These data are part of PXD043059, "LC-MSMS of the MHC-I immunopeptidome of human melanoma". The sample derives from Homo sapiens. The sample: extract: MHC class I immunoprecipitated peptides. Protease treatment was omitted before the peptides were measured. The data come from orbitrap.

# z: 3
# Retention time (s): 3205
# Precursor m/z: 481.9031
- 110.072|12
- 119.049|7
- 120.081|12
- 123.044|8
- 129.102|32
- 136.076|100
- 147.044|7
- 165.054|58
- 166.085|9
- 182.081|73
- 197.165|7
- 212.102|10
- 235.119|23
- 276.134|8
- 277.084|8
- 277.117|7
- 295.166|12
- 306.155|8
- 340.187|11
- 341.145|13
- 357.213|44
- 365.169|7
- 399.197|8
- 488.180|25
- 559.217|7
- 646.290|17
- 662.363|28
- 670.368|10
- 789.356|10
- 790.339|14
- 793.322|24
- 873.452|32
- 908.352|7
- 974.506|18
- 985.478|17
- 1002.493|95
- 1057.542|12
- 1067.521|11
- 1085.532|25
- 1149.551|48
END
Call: KIDPHAPNEM(ox)LY (high)
Formula: C64H98N16O20S
Precursor error: +0.7 ppm
Cleavages seen: 6 of 11
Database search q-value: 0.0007
Taxon: Homo sapiens
Precursor neutral mass: 1442.687 Da
Order taken from the database: K1-D3, P4-A6, P7-N8
Fragment assignments: Y immonium (136.076), b9 (1002.493), y1 (182.081), b3 (357.213), b8 (873.452), b6 (662.363), PNEM(ox) internal (488.180), b10-CH4SO (1085.532), PH internal (235.119), a9 (974.506), b9-NH3 (985.478), PHAPNE internal (646.290), PNE internal (341.145), y2 (295.166), H immonium (110.072), b3-NH3 (340.187), PN internal (212.102), PHA internal (306.155), EM(ox) internal (277.084)